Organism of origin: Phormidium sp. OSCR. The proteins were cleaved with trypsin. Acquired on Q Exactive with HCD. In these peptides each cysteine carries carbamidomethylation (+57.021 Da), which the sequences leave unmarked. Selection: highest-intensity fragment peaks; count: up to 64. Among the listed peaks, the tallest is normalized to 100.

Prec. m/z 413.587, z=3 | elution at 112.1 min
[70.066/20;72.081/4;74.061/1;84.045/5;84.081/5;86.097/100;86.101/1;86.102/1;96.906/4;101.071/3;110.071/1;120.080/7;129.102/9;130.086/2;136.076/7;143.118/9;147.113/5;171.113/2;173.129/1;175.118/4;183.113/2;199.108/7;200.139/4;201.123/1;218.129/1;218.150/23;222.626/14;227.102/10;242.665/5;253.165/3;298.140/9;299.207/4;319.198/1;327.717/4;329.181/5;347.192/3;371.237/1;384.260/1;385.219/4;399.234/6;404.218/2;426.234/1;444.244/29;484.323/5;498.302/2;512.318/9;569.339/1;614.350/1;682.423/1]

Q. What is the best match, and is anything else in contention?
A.
  LRELLGLPEAK: 0.99

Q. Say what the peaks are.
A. 70.066 imm(P); 74.061 y1++; 84.045 imm(E-H2O); 84.081 imm(K-NH3); 86.097 imm(L/I); 129.102 y1-H2O; 130.086 y1-NH3; 143.118 internal LG-CO; 147.113 y1; 171.113 internal LG; 199.108 internal PE-CO; 200.139 y2-H2O; 201.123 y2-NH3; 218.150 y2; 222.626 y4++; 227.102 internal PE; 253.165 b2-NH3; 298.140 internal PEA; 329.181 y3-H2O; 347.192 y3; 371.237 a3; 399.234 b3; 426.234 y4-H2O; 444.244 y4; 484.323 a4; 512.318 b4; 614.350 y6; 682.423 b6

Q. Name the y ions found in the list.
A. y1, y2, y3, y4 and y6.

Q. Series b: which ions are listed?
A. b3, b4 and b6.